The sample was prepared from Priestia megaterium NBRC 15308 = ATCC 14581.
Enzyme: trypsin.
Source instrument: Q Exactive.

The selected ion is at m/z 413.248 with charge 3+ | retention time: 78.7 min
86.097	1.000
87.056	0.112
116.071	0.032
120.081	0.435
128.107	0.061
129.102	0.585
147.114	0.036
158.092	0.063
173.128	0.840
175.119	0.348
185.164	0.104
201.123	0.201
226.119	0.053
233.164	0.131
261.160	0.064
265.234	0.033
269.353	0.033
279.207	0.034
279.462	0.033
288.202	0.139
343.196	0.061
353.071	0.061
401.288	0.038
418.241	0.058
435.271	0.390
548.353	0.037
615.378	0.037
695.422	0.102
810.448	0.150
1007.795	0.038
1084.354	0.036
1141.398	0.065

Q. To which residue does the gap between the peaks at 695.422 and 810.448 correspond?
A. The peaks are 115.026 apart, matching aspartate (D) with residue mass 115.027.

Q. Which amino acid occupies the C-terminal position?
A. Arginine (R)

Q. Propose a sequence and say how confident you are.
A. SLVKDFIFIR (confidence 0.99)

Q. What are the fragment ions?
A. 86.097 (imm L/I), 120.081 (imm F), 158.092 (y1-NH3), 173.128 (a2), 175.119 (y1), 201.123 (b2), 233.164 (internal FI-CO), 261.160 (internal FI), 288.202 (y2), 343.196 (internal VKD), 418.241 (y3-NH3), 435.271 (y3), 548.353 (y4), 695.422 (y5), 810.448 (y6)